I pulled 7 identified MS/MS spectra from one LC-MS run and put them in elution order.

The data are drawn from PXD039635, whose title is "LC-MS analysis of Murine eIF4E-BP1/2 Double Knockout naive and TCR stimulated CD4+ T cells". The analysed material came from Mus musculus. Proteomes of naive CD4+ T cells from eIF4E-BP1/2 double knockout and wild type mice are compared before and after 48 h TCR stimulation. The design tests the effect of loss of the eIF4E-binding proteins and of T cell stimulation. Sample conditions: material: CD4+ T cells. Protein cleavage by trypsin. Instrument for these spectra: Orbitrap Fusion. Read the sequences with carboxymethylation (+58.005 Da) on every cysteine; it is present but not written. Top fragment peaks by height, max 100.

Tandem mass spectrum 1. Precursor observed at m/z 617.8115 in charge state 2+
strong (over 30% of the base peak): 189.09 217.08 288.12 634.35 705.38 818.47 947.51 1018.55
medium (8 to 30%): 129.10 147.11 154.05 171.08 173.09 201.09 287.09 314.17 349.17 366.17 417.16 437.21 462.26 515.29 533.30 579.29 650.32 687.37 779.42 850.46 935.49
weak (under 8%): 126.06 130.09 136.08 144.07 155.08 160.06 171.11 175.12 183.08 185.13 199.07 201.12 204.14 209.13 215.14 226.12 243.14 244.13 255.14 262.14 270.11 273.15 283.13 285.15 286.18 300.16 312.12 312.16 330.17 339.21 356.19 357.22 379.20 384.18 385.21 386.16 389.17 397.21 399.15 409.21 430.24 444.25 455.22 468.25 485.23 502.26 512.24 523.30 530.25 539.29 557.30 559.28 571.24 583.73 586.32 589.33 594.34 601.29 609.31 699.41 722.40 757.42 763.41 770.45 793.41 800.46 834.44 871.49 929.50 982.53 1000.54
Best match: SEAELATALSDK [confident]
PTMs: none; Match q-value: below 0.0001
Marked peaks: 129.10 = y_1-H2O; 130.09 = y_1-NH3; 147.11 = y_1; 155.08 = internal AT-H2O; 173.09 = internal AT; 183.08 = internal EA-H2O; 185.13 = internal LA; 189.09 = a_2; 199.07 = b_2-H2O; 201.09 = internal EA; 201.12 = internal LS; 215.14 = internal EL-CO; 217.08 = b_2; 243.14 = internal EL; 244.13 = y_2-H2O; 262.14 = y_2; 270.11 = b_3-H2O; 286.18 = internal LAT; 288.12 = b_3; 314.17 = internal AEL; 349.17 = y_3; 357.22 = internal LATA; 385.21 = internal AELA; 389.17 = a_4; 399.15 = b_4-H2O; 417.16 = b_4; 444.25 = y_4-H2O; 462.26 = y_4; 502.26 = a_5; 512.24 = b_5-H2O; 515.29 = y_5-H2O; 530.25 = b_5; 533.30 = y_5; 601.29 = b_6; 634.35 = y_6; 687.37 = y_7-H2O; 705.38 = y_7; 800.46 = y_8-H2O; 818.47 = y_8; 929.50 = y_9-H2O; 947.51 = y_9; 1000.54 = y_10-H2O; 1018.55 = y_10

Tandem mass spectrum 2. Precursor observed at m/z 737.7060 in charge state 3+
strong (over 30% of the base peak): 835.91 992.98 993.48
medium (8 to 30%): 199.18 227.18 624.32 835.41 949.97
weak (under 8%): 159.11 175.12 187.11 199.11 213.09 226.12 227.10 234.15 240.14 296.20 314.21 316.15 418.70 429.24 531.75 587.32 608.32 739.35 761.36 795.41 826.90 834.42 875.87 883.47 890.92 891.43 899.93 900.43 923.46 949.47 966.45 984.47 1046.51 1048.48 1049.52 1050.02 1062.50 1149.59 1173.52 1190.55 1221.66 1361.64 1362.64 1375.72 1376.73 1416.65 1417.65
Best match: LISVEPRPEQPEPDFQSSR [confident]
PTMs: none; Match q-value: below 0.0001
Marked peaks: 159.11 = internal SV-CO; 175.12 = y_1; 187.11 = internal SV; 199.11 = internal EP-CO; 199.18 = a_2; 213.09 = internal PD; 226.12 = internal QP; 227.10 = internal EP; 227.18 = b_2; 296.20 = b_3-H2O; 314.21 = b_3; 316.15 = internal SVE; 418.70 = y_7^2+; 429.24 = internal ISVE; 531.75 = y_9^2+; 608.32 = internal PRPEQ; 624.32 = y_5; 739.35 = y_6; 826.90 = y_14-NH3^2+; 835.41 = y_14^2+; 835.91 = y_14^2+ isotope; 890.92 = y_15-H2O^2+; 891.43 = y_15-H2O^2+ isotope; 899.93 = y_15^2+; 900.43 = y_15^2+ isotope; 923.46 = b_16-NH3^2+; 949.47 = y_16^2+; 984.47 = y_17-NH3^2+; 992.98 = y_17^2+; 1049.52 = y_18^2+; 1062.50 = y_9; 1173.52 = y_10-NH3; 1190.55 = y_10; 1416.65 = y_12; 1417.65 = y_12 isotope

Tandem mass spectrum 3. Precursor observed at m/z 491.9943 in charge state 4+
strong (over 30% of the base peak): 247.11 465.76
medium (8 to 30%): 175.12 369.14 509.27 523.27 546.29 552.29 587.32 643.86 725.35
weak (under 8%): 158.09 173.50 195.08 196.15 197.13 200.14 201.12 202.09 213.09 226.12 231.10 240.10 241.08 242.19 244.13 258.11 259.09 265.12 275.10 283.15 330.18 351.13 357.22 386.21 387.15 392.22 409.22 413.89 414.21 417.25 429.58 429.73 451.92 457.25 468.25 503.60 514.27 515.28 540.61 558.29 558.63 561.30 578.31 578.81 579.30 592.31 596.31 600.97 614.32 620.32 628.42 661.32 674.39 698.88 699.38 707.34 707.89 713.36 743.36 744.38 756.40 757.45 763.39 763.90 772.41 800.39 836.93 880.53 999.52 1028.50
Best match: EYEEQIKDLRDELER [confident]
PTMs: none; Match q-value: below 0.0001
Marked peaks: 158.09 = y_1-NH3; 175.12 = y_1; 231.10 = internal EE-CO; 240.10 = internal EQ-H2O; 241.08 = internal EE-H2O; 242.19 = internal IK; 244.13 = internal KD; 258.11 = internal EQ; 259.09 = internal EE; 265.12 = a_2; 275.10 = b_2-H2O; 357.22 = internal IKD; 369.14 = internal EEQ-H2O; 387.15 = internal EEQ; 409.22 = y_6^2+; 417.25 = y_3; 429.58 = y_10^3+; 457.25 = y_7-NH3^2+; 465.76 = y_7^2+; 514.27 = y_8-H2O^2+; 515.28 = y_12^3+; 523.27 = y_8^2+; 546.29 = y_4; 558.29 = y_13^3+; 558.63 = y_13^3+ isotope; 578.31 = y_9-H2O^2+; 578.81 = y_9-NH3^2+; 587.32 = y_9^2+; 643.86 = y_10^2+; 661.32 = y_5; 698.88 = y_11-H2O^2+; 699.38 = y_11-NH3^2+; 707.89 = y_11^2+; 763.90 = y_12-NH3^2+; 772.41 = y_12^2+; 800.39 = y_6-NH3; 836.93 = y_13^2+; 1028.50 = y_8-NH3

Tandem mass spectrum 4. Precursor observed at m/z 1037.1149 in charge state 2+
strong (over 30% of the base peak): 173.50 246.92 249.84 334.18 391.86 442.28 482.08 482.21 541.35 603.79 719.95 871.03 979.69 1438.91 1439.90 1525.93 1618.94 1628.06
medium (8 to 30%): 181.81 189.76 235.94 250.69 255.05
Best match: YVALTSPGPHALLLVVPLGR [fairly confident]
PTMs: none; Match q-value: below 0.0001
Marked peaks: 334.18 = b_3; 442.28 = y_4; 541.35 = y_5; 719.95 = y_14^2+; 1438.91 = y_14; 1525.93 = y_15

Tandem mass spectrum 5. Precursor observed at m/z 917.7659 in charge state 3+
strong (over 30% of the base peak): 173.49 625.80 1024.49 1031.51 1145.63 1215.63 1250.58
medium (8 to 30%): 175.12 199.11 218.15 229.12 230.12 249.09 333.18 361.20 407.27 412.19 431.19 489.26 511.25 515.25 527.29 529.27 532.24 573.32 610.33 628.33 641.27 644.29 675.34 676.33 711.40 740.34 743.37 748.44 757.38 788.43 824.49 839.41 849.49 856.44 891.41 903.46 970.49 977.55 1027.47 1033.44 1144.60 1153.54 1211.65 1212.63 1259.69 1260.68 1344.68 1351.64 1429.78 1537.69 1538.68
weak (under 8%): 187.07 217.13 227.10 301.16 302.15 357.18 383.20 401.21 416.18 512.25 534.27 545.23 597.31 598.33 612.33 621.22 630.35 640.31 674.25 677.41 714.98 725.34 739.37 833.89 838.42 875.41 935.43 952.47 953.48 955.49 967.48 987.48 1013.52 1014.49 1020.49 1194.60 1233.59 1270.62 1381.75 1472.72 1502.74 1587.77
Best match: IDATQVEVNPFGETPEGQVVCFDAK [confident]
PTMs: only the fixed ones; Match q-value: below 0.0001
Marked peaks: 218.15 = y_2; 229.12 = b_2; 302.15 = internal PFG; 333.18 = y_3; 357.18 = internal QVE; 383.20 = b_4-H2O; 401.21 = b_4; 412.19 = internal PEGQ; 416.18 = internal DATQ; 431.19 = internal PFGE; 511.25 = b_5-H2O; 512.25 = b_5-NH3; 529.27 = b_5; 532.24 = internal PFGET; 610.33 = b_6-H2O; 625.80 = y_11^2+; 628.33 = b_6; 641.27 = y_5; 739.37 = b_7-H2O; 740.34 = y_6; 757.38 = b_7; 833.89 = y_15-H2O^2+; 839.41 = y_7; 891.41 = y_16^2+; 952.47 = b_9-H2O; 953.48 = b_9-NH3; 970.49 = b_9; 1024.49 = y_9; 1153.54 = y_10; 1250.58 = y_11; 1351.64 = y_12; 1537.69 = y_14; 1538.68 = y_14 isotope
Likely interfering peptide: M[Oxidation]TDQEAIQDLWQWR (2+, m/z 918.42): 175.12 = y_1; 249.09 = b_2; 361.20 = y_2; 489.26 = y_3; 675.34 = y_4; 788.43 = y_5; 903.46 = y_6; 1031.51 = y_7; 1144.60 = y_8; 1215.63 = y_9; 1344.68 = y_10; 1587.77 = y_12

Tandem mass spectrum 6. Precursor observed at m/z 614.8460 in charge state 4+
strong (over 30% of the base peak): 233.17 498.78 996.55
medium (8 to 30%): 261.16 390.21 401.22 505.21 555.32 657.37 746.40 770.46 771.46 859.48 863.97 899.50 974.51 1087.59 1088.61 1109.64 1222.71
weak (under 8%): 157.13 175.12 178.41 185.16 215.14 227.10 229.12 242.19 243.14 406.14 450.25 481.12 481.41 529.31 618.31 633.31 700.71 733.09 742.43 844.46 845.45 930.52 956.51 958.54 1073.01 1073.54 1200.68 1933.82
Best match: FLEVIKPFCVILPEIQKPER [confident]
PTMs: only the fixed ones; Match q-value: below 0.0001
Marked peaks: 175.12 = y_1; 215.14 = internal LE-CO; 227.10 = internal PE; 229.12 = internal EV; 233.17 = a_2; 242.19 = internal IK; 243.14 = internal LE; 261.16 = b_2; 390.21 = b_3; 401.22 = y_3; 406.14 = internal PFC; 498.78 = y_8^2+; 505.21 = internal PFCV; 529.31 = y_4; 555.32 = y_9^2+; 657.37 = y_5; 770.46 = y_6; 863.97 = y_14^2+; 899.50 = y_7; 996.55 = y_8; 1109.64 = y_9; 1222.71 = y_10

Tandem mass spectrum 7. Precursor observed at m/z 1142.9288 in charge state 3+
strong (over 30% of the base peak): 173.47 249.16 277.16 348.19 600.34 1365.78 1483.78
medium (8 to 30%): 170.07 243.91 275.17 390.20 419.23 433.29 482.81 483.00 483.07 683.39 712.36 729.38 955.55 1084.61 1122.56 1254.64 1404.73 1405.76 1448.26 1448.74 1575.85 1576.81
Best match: YIAIASTTVETAEPEKEVEPALELLEPIDQK [fairly confident]
PTMs: none; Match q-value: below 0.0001
Marked peaks: 249.16 = a_2; 275.17 = y_2; 277.16 = b_2; 348.19 = b_3; 390.20 = y_3; 600.34 = y_5; 683.39 = y_12^2+; 712.36 = y_6-NH3; 729.38 = y_6; 955.55 = y_8; 1084.61 = y_9; 1365.78 = y_12; 1404.73 = y_25^2+; 1448.26 = y_26^2+; 1483.78 = y_27^2+; 1575.85 = y_29^2+; 1576.81 = b_29^2+